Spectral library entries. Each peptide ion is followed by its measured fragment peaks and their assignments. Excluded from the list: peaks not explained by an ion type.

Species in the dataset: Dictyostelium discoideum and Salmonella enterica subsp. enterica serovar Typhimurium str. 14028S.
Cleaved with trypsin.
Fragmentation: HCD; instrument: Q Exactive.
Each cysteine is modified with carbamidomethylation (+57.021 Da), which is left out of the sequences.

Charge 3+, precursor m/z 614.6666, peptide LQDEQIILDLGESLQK
147.1117   15 "y1"
201.1237   25 "int SL"
242.1474   27 "b2"
258.1422   16 "y2-NH3"
475.2850   17 "y4"
486.2179   35 "b4"
661.3452   100 "y6"
727.3627   35 "b6"
774.4256   24 "y7"
889.4568   70 "y8"
1002.5240   22 "y9"
Probability: 99%

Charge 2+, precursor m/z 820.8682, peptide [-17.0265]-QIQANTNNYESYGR
101.0710   29 "Q immonium"
175.1184   16 "y1"
197.1279   23 "a2"
216.0965   5 "int NT"
225.1225   22 "b2"
232.1395   23 "y2"
353.1803   100 "b3"
395.2035   13 "y3"
424.2183   13 "b4"
482.2333   32 "y4"
611.2734   26 "y5"
639.3044   6 "b6"
774.3365   23 "y6"
888.3746   25 "y7"
985.3928   5 "y8-NH3"
1002.4167   31 "y8"
1086.4408   6 "y9-NH3"
1103.4678   34 "y9"
1199.5048   6 "y10-H2O"
1200.4728   15 "y10-NH3"
1217.5078   31 "y10"
1271.5060   13 "y11-NH3"
1288.5491   23 "y11"
Probability: 99%